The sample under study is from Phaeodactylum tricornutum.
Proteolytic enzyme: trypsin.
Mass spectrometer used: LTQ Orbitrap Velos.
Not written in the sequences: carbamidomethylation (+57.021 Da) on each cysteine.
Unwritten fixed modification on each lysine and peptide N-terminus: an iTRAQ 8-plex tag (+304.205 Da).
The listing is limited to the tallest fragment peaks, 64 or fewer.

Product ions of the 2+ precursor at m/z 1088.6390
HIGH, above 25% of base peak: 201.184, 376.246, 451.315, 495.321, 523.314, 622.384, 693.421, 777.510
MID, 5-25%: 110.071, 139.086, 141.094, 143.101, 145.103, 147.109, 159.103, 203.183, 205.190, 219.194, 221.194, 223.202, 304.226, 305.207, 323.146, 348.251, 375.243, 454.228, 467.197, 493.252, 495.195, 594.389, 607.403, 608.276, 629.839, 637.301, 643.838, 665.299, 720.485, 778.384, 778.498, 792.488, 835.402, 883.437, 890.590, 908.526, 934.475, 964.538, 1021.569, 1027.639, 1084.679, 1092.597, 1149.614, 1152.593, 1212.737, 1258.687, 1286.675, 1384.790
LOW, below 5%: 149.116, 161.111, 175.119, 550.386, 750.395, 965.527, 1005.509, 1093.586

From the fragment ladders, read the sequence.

Taking the precursor at m/z 1088.6390 with its charge of 2+, we get a neutral mass of 2175.263 Da.

The y series goes from the C-terminus, and its starting value is water plus a proton (19.018):
y1 451.315: +432.297 = K(+304.21)
y2 550.386: +99.071 = V
y3 607.403: +57.017 = G
y4 720.485: +113.082 = L/I
y5 777.510: +57.025 = G
y6 890.590: +113.080 = L/I
y7 1027.639: +137.049 = H
y8 1084.679: +57.040 = G
y? 1212.737: +128.058 = a gap that fits Q, or A + G (order open)
y? 1384.790: +172.053 = a gap that fits D + G (order open)
Spacing between the final y ion and MH+: 791.48 = an unresolved gap

b series, read from the N-terminus, starting from a proton (1.007):
b1 376.246: +375.239 = A with the terminal +304.21
b2 523.314: +147.068 = F
b3 622.384: +99.070 = V
b4 693.421: +71.037 = A
b5 792.488: +99.067 = V
b7 964.538: +172.050 = a gap that fits D + G (order open)
b8 1021.569: +57.031 = G
b9 1092.597: +71.028 = A
b10 1149.614: +57.017 = G
b11 1286.675: +137.061 = H

Reading, N- to C-terminus: AFVAV<172.050>GAGHLGLGVK (unresolved stretches are given as masses). L stands for leucine or isoleucine, which have the same mass.

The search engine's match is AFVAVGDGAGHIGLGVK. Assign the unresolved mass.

172.050: GD, 172.048 by calculation
The peptide's calculated mass is 2175.263 Da.

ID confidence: very strong
Annotation: 451.315 (y1), 550.386 (y2), 607.403 (y3), 720.485 (y4), 777.510 (y5), 890.590 (y6), 1027.639 (y7), 1084.679 (y8), 1212.737 (y10), 1384.790 (y12), 376.246 (b1), 523.314 (b2), 622.384 (b3), 693.421 (b4), 792.488 (b5), 964.538 (b7), 1021.569 (b8), 1092.597 (b9), 1149.614 (b10), 1286.675 (b11), 643.838 (b11^2+), 348.251 (a1), 495.321 (a2), 594.389 (a3), 1258.687 (a11), 323.146 (GAGH internal), 110.071 (imm(H))